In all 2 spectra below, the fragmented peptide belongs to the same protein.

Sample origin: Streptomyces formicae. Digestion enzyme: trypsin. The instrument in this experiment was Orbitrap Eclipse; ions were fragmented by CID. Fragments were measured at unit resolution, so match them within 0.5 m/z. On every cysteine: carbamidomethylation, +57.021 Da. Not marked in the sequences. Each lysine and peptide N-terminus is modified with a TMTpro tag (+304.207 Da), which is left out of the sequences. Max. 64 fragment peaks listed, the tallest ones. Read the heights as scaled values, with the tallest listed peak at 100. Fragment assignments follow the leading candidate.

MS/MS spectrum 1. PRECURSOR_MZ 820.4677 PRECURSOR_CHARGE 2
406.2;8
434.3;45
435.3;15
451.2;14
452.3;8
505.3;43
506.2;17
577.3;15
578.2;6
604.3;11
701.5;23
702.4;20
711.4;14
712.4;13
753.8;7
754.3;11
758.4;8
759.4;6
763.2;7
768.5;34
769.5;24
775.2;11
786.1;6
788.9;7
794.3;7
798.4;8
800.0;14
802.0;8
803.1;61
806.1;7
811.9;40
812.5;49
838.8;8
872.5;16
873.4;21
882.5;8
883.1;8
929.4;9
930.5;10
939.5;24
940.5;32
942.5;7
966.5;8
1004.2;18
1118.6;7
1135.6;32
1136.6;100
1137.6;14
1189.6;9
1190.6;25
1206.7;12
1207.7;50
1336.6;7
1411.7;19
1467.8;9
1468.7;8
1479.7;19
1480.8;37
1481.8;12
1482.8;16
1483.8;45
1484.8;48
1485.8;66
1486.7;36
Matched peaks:
a1	406.2
b1	434.3
b1 M+1	435.3
y1	451.2
b2	505.3
b2 M+1	506.2
b4	701.5
y3	711.4
b5	758.4
y4	768.5
parent-H2O^2+	811.9
b6	872.5
y5	882.5
b7	929.4
y6	939.5
y8-NH3	1118.6
y8	1135.6
b9	1189.6
y9	1206.7
Top hit: EAPVGNGPYK, 0.99

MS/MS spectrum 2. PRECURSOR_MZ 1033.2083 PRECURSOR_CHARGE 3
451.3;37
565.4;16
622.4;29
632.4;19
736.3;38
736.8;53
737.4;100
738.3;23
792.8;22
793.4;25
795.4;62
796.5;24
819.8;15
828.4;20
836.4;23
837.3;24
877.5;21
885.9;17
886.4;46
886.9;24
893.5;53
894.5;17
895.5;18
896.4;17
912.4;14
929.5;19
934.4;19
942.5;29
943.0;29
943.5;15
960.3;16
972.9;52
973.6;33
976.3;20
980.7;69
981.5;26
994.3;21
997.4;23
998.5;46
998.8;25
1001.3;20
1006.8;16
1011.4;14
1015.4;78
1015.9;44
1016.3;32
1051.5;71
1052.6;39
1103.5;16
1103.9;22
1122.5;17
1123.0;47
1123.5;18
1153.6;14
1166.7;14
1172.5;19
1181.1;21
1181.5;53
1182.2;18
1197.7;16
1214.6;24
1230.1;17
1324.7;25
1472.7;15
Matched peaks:
y1	451.3
y2	565.4
y3	622.4
b3	632.4
y4	737.4
y4 M+1	738.3
b11^2+	792.8
b4	795.4
b4 M+1	796.5
b12^2+	828.4
y5	836.4
b13^2+	886.4
y6	893.5
y6 M+1	894.5
b14^2+	942.5
y16^2+	972.9
y8	1051.5
y18^2+ or b17^2+	1103.5
b18-H2O^2+	1122.5
b7	1153.6
b19^2+	1181.5
y9	1214.6
b9	1324.7
Top hit: VLDYPFNGNFLADLYGTGVDGNK, 0.99

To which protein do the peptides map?
Dipeptide-binding ABC transporter, periplasmic substrate-binding component (KY5_5211, A0A291QEU3).

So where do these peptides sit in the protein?
EAPVGNGPYK (209-218), VLDYPFNGNFLADLYGTGVDGNK (441-463).

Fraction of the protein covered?
The protein has 541 residues and they cover 33 of them (6%).